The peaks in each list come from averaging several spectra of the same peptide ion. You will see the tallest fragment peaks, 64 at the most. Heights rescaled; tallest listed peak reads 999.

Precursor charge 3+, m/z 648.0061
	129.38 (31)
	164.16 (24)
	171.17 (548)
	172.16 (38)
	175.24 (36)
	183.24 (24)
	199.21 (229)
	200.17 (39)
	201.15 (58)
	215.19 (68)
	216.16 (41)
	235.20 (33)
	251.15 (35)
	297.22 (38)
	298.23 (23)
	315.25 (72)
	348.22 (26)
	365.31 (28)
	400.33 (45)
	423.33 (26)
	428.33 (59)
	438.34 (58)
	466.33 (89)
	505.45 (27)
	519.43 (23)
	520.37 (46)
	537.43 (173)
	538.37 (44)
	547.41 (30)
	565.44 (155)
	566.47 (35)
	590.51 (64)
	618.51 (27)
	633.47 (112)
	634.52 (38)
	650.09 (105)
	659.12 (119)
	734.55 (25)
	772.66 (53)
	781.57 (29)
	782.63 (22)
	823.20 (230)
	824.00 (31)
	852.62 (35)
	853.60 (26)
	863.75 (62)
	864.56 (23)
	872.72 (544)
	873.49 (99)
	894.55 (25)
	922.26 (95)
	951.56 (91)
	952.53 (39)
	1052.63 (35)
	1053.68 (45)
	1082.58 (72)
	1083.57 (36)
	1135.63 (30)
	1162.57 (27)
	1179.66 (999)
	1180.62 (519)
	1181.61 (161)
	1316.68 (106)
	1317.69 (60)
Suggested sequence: VVVTNLHPMGC[Carbamidomethyl]TPLFTR (prob. 0.99)
Mods: carbamidomethylation on C11; Formula: C86H140N24O23S2; Theoretical neutral mass: 1940.9965 Da; Bonds covered: 13 of 16
Identified fragments:
171.17	a2+
175.24	y1+
199.21	b2+
423.33	y3+
519.43	y4-NH3+
590.51	y10++
633.47	y5+
634.52	y5+ iso1
650.09	y11-H2O++
659.12	y11++
734.55	y6+
772.66	y13++
823.20	y14++
872.72	y15++
894.55	y7+
922.26	y16++
951.56	y8+
952.53	y8+ iso1
1082.58	y9+
1083.57	y9+ iso1
1162.57	y10-NH3+
1179.66	y10+
1180.62	y10+ iso1
1316.68	y11+
1317.69	y11+ iso1

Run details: Sampled organism(s): Zea mays. Fragment ions were generated by HCD. Fragment m/z values are accurate only to about 0.5.